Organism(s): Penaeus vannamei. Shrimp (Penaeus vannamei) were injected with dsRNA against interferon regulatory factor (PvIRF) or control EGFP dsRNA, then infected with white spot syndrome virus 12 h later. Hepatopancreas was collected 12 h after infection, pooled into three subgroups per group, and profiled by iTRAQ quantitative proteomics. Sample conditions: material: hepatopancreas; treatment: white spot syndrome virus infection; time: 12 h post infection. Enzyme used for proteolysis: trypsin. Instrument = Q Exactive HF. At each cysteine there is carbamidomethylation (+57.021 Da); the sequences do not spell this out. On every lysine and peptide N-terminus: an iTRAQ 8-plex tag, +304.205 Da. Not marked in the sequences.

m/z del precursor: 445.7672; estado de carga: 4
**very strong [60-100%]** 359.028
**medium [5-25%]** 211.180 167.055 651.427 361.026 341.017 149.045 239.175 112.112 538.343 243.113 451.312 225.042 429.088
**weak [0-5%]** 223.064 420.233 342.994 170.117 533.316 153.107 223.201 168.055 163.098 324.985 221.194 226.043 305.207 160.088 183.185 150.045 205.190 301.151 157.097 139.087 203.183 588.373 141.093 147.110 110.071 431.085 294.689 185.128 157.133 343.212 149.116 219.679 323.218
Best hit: DLFVSNVIHK, probable, 90%
Calculated mass: 1779.0504 Da; Mass error: -6.0 ppm; Matched intensity: 6%; Measured neutral mass: 1779.040 Da; Residues whose order the peaks leave open: F3-I8
Peaks accounted for: 451.312 is y1, 420.233 is b1, 533.316 is b2, 305.207 is tag ion, 588.373 is y2, 110.071 is imm. H, 294.689 is y2++